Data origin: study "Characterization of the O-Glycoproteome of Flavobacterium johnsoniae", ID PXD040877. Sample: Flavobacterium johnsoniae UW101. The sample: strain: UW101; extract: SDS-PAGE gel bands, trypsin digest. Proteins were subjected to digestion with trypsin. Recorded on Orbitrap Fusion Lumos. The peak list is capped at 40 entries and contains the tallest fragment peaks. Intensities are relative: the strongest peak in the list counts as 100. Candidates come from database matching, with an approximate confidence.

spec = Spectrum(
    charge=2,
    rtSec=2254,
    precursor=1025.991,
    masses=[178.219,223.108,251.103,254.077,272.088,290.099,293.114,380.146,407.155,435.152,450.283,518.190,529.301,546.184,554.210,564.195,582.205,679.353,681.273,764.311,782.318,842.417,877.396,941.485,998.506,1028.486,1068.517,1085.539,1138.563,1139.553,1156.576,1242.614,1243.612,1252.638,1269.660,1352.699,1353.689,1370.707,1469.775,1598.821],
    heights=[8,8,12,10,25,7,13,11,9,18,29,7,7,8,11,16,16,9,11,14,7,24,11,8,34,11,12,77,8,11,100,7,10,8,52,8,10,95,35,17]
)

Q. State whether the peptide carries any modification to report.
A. Yes. Present: deamidation on N1.

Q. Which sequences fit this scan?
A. N[+0.9840]SSYEVTLASGVYNDRFK
Est. probability: 99%

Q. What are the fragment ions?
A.
- y3, 450.283
- y5, 679.353
- y6, 842.417
- y7, 941.485
- y8, 998.506
- y9, 1085.539
- y10, 1156.576
- y11, 1269.660
- y12, 1370.707
- y13, 1469.775
- y14, 1598.821
- b3, 290.099
- b5, 582.205
- b6, 681.273
- b7, 782.318
- y9-NH3, 1068.517
- y10-H2O, 1138.563
- y10-NH3, 1139.553
- y11-NH3, 1252.638
- y12-H2O, 1352.699
- y12-NH3, 1353.689
- b3-H2O, 272.088
- b4-H2O, 435.152
- b5-H2O, 564.195
- b7-H2O, 764.311
- b8-H2O, 877.396
- a5, 554.210
- internal SY-CO, 223.108
- internal SY, 251.103
- internal YE, 293.114
- internal SYE, 380.146

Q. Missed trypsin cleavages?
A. The enzyme failed to cut after R16, giving a count of 1.

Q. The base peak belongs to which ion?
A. The ion y10 gives the peak at m/z 1156.576; it corresponds to the last 10 residues (ASGVYNDRFK), charge 1+.

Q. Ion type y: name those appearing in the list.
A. y3, y5, y6, y7, y8, y9, y10, y11, y12, y13 and y14.

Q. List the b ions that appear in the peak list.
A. b3, b5, b6 and b7.